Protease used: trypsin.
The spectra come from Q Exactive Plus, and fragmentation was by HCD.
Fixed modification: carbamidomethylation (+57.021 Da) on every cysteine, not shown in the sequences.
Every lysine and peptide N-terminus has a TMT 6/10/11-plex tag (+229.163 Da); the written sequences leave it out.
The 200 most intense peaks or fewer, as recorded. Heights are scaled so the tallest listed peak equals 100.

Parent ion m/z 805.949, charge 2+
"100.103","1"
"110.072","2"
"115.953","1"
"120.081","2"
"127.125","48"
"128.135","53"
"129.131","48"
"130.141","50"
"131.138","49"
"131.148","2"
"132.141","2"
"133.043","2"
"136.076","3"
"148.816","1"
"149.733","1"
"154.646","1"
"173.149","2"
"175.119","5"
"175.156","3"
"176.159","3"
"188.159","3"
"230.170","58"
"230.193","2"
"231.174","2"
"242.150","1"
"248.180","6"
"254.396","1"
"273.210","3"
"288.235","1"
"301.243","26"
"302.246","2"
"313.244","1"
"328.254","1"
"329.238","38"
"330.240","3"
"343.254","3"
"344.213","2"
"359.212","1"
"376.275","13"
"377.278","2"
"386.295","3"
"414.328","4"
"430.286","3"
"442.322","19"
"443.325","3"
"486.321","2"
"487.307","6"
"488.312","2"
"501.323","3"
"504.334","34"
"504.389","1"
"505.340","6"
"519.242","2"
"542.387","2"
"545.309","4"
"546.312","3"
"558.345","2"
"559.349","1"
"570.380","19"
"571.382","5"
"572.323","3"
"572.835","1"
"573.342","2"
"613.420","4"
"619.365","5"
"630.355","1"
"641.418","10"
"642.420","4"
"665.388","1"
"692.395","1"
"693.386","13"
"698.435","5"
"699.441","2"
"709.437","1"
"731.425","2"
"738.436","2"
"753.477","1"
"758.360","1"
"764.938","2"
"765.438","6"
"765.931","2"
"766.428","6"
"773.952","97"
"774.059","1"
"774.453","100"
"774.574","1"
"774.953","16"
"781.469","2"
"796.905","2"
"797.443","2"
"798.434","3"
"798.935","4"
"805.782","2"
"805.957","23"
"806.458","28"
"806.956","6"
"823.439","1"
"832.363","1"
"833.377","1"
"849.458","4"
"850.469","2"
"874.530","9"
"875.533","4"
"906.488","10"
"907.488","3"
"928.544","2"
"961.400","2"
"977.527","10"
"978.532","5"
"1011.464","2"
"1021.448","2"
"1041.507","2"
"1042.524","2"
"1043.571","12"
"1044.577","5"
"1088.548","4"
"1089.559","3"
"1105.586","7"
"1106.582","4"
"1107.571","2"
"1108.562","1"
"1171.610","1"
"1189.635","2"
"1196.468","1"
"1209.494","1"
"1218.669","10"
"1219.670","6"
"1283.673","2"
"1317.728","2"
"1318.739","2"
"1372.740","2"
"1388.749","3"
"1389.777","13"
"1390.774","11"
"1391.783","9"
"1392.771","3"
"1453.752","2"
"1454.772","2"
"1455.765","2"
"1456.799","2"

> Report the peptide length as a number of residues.
The peptide is 10 residues long.

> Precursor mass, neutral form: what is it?
1609.883 Da = 2 × (m/z − 1.00728).

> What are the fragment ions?
120.081  imm(F)
127.125  reporter
128.135  reporter
129.131  reporter
130.141  reporter
131.138  reporter
131.148  reporter
132.141  reporter+i
230.170  whole tag
231.174  whole tag+i
301.243  a1
302.246  a1+i
329.238  b1
330.240  b1+i
376.275  y1
377.278  y1+i
414.328  a2
442.322  b2
443.325  b2+i
486.321  y2-H2O
487.307  y2-NH3
488.312  y2-NH3+i
504.334  y2
505.340  y2+i
542.387  a3
570.380  b3
571.382  b3+i
613.420  a4
619.365  y3
641.418  b4
642.420  b4+i
698.435  b5
699.441  b5+i
766.428  y4
773.952  p-CH4SO²⁺
774.453  p-CH4SO²⁺+i
774.953  p-CH4SO²⁺+2i
797.443  p-NH3²⁺
906.488  y6-CH4SO
907.488  y6-CH4SO+i
928.544  b7-CH4SO
977.527  y7-CH4SO
978.532  y7-CH4SO+i
1043.571  b8-CH4SO
1044.577  b8-CH4SO+i
1105.586  y8-CH4SO
1106.582  y8-CH4SO+i
1107.571  b8
1218.669  y9-CH4SO
1219.670  y9-CH4SO+i

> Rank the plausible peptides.
VIQAGM[+15.9949]FDQK (near certain)

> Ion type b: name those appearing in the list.
b1, b2, b3, b4, b5 and b8.

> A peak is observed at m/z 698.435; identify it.
Assignment for m/z 698.435: b5, i.e. the first 5 residues (VIQAG), charge 1+.

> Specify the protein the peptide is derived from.
BRG1 protein (brg1, Q90753), residues 1225 to 1234; number of other genes with the same peptide: 3.

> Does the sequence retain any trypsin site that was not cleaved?
None present.